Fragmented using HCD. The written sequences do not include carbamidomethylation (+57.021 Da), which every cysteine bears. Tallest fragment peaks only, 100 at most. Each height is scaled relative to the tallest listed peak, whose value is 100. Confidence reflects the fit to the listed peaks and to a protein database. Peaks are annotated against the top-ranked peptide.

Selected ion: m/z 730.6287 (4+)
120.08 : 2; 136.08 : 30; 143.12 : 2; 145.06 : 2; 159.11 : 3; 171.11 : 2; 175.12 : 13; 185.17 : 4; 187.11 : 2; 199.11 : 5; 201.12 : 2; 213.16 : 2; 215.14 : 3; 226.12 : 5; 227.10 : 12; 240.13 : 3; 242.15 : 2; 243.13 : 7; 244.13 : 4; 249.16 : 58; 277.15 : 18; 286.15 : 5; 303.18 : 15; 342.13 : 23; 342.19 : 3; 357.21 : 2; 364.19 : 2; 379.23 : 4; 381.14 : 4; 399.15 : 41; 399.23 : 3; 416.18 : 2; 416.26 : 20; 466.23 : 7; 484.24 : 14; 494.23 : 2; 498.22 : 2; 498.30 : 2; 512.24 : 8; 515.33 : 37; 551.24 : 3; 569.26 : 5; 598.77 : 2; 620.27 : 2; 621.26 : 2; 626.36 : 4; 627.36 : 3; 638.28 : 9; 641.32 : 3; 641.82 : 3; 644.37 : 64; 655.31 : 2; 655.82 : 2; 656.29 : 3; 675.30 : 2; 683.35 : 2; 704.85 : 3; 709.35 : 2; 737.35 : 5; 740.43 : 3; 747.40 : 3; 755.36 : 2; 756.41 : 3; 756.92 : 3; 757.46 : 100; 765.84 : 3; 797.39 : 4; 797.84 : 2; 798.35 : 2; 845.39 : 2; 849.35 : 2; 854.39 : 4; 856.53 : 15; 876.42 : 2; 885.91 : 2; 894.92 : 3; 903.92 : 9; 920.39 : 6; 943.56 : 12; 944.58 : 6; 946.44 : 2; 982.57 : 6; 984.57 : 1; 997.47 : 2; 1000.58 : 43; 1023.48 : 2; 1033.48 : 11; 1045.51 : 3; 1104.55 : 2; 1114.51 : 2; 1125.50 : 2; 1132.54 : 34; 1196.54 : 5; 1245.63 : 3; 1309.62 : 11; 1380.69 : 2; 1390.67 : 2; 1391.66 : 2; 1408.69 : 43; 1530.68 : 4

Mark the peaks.
m/z 120.08: F immonium
m/z 136.08: Y immonium
m/z 143.12: internal GI-CO
m/z 145.06: internal GS
m/z 159.11: internal SV-CO
m/z 171.11: internal GI
m/z 175.12: y1
m/z 185.17: internal LV-CO
m/z 187.11: internal SV
m/z 199.11: internal PE-CO
m/z 201.12: internal IS
m/z 213.16: internal LV
m/z 215.14: internal IE-CO
m/z 226.12: internal GSV-H2O
m/z 227.10: internal PE
m/z 242.15: internal LQ
m/z 243.13: internal IE
m/z 244.13: internal GSV
m/z 249.16: a2
m/z 277.15: b2
m/z 286.15: y2-NH3
m/z 303.18: y2
m/z 342.13: internal PED
m/z 357.21: internal IGSV
m/z 364.19: b3
m/z 379.23: y6++
m/z 399.15: internal PEDG
m/z 416.26: y3
m/z 498.30: y4-NH3
m/z 512.24: internal PEDGI
m/z 515.33: y4
m/z 569.26: internal PEDGIG
m/z 598.77: b10++
m/z 626.36: y5-H2O
m/z 644.37: y5
m/z 655.31: b11++
m/z 704.85: b12++
m/z 740.43: y6-NH3
m/z 747.40: y14-H2O++
m/z 756.41: y14++
m/z 757.46: y6
m/z 856.53: y7
m/z 894.92: b16-H2O++
m/z 903.92: b16++
m/z 943.56: y8
m/z 982.57: y9-H2O
m/z 1000.58: y9
m/z 1023.48: b19-H2O++
m/z 1125.50: b9
m/z 1196.54: b10
m/z 1309.62: b11
m/z 1380.69: a12
m/z 1390.67: b12-H2O
m/z 1391.66: b12-NH3
m/z 1408.69: b12

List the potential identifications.
YISTFNFDHALVPEDGIGSVIEVLQR
Match confidence: high

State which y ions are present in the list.
y1, y2, y3, y4, y5, y6, y7, y8, y9 and y14.

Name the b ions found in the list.
b2, b3, b9, b10, b11, b12 and b16.

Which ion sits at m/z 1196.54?
It is b10 at m/z 1196.54: the first 10 residues (YISTFNFDHA), charge 1+.